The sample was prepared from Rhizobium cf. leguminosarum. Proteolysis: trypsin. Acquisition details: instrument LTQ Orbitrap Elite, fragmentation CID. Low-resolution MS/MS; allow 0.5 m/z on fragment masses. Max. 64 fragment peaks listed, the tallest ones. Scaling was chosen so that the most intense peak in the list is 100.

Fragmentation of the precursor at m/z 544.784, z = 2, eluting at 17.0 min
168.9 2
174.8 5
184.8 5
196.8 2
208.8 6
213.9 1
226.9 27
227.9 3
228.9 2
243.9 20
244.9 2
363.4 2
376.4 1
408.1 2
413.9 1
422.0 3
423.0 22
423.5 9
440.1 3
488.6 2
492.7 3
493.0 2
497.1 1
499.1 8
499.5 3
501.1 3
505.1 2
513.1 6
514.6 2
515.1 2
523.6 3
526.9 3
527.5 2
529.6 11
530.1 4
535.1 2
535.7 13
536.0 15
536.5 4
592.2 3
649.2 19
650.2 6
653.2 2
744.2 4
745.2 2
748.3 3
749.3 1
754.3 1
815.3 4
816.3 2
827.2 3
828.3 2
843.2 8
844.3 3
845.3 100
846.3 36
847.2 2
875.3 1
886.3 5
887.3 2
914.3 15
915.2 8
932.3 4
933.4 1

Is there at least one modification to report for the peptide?
Yes, the peptide bears carbamidomethylation on C7.

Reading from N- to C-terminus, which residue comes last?
The residue is arginine (R).

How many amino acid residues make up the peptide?
It contains 10 residues.

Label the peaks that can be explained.
174.8 = y1, 226.9 = b2-NH3, 243.9 = b2, 423.5 = y8++, 440.1 = b4, 501.1 = y9++, 535.7 = precursor-H2O++, 592.2 = y5, 649.2 = y6, 650.2 = y6 M+1, 744.2 = b7, 745.2 = b7 M+1, 748.3 = y7, 749.3 = y7 M+1, 815.3 = a8, 827.2 = y8-H2O, 843.2 = b8, 844.3 = b8 M+1, 845.3 = y8, 846.3 = y8 M+1, 886.3 = a9, 914.3 = b9, 915.2 = b9 M+1

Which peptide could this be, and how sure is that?
* SRPVGSC(cam)VAR (99%)

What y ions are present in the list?
y1, y5, y6, y7, y8 and y9.

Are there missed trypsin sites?
None present.

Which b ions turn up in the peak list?
b2, b4, b7, b8 and b9.